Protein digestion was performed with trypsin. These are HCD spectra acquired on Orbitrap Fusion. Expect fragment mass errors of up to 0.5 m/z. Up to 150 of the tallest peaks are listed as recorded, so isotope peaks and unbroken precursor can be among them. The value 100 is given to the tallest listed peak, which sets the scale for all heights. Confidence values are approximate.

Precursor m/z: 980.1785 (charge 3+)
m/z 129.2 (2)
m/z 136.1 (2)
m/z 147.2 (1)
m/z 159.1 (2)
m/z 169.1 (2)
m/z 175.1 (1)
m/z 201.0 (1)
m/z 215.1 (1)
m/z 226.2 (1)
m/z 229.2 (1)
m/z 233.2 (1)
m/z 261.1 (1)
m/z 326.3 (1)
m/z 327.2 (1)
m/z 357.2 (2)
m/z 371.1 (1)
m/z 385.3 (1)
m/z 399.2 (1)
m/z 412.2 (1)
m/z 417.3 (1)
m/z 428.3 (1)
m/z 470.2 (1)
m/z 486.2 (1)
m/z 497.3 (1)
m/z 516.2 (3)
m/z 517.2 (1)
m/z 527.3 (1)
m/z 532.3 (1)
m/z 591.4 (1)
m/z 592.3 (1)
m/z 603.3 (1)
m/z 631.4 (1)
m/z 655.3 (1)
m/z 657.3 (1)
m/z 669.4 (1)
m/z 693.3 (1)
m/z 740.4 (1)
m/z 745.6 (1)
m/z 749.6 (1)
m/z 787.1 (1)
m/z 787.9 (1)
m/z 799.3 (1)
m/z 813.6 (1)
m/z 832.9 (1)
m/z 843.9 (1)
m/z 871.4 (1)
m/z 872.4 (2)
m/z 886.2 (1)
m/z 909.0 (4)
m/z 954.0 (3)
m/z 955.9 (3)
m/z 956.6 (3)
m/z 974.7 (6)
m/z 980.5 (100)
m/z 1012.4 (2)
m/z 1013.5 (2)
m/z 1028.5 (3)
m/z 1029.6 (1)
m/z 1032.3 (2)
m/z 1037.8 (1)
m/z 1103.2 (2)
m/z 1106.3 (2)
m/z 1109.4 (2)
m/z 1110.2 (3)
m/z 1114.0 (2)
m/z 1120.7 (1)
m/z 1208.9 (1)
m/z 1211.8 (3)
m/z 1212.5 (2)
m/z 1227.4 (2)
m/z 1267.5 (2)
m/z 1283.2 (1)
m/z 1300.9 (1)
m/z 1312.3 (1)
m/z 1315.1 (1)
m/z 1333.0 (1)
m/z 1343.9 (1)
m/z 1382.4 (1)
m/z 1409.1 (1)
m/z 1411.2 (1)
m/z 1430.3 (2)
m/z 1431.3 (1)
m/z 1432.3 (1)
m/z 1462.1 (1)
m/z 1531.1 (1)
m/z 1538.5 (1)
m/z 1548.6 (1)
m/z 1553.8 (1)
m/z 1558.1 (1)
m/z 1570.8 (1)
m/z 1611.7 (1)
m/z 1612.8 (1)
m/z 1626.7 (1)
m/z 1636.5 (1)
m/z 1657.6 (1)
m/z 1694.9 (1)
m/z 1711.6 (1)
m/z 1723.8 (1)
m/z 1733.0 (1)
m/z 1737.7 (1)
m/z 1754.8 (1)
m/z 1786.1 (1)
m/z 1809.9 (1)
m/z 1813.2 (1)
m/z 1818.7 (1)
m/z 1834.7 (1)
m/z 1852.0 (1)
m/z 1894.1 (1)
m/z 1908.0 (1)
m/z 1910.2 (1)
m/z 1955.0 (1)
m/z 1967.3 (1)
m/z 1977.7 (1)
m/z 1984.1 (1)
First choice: VN[+0.9840]RDNISLDLGNNAEAVILREDMLPR (fairly confident, 85%) or anything else (doubtful, 15%)
Monoisotopic mass: 2937.4978 Da
Cleavages seen: 12 of 25
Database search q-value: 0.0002
Order taken from the database: V1-N2, N5-I6, S7-L8, L10-G11, N12-A14, E15-E21, L24-P25
Assigned peaks: 175.1 -> y1 | 385.3 -> y3 | 516.2 -> y4 | 631.4 -> y5 | 871.4 -> y15^2+ | 1013.5 -> y18^2+ | 1114.0 -> y20^2+ | 1227.4 -> y22^2+ | 909.0 -> y24^3+ | 215.1 -> b2 | 371.1 -> b3 | 486.2 -> b4 | 357.2 -> b6^2+ | 1028.5 -> b9 | 749.6 -> b14^2+ | 1211.8 -> b22^2+ | 1723.8 -> y15-17 | 740.4 -> b14-18^2+ | 517.2 -> y4 iso1